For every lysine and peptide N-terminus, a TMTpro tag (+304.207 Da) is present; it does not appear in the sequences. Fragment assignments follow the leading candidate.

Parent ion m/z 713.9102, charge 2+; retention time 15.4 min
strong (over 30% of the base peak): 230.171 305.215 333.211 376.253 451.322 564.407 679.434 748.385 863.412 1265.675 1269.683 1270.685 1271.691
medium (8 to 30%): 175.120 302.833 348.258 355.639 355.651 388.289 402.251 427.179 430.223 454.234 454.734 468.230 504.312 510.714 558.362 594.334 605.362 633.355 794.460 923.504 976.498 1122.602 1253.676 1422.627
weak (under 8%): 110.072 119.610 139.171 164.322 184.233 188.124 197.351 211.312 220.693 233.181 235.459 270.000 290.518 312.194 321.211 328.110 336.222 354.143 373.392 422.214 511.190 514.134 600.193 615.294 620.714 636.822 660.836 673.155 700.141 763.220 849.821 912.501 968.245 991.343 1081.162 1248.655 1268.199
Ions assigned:
ion	m/z
y_1 +K	451.32
y_2 +L	564.41
y_3 +D	679.43
y_4 +D	794.46
y_5 +E	923.50
b_1 +A	376.25
b_2 +Q	504.31
b_3 +E	633.36
b_4 +D	748.39
b_5 +D	863.41
b_6 +L	976.50
a_1	348.26
a_3	605.36
intact tag	305.22
Match: AQEDDLK
Confidence: 98%
Modified residues: only the fixed ones | Formula: C49[13C]14H105N11[15N]4O21 | Calculated monoisotopic mass: 1425.7961 Da | Precursor error: +6.9 ppm | Intensity explained: 40% | Bonds covered: 6 of 6 | From protein: Transmembrane protein 87A (Tmem87a, Q8BXN9) | Protein positions: 513-519 | Organism: Mus musculus | Order taken from the database: none

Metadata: Biological source: Mus musculus. Tissue fractions run on short SDS gels, in-gel trypsin digestion, 18-plex TMT labeling, pooling, basic pH reverse phase fractionation; nano C18 90 min gradient, Q Exactive HF data-dependent HCD MS/MS. Recorded for this sample: run type: fraction series; material: white adipose tissue; fraction: basic pH reverse phase fraction 12. Digested with trypsin. Fragmentation was carried out by HCD, with Q Exactive HF as the instrument.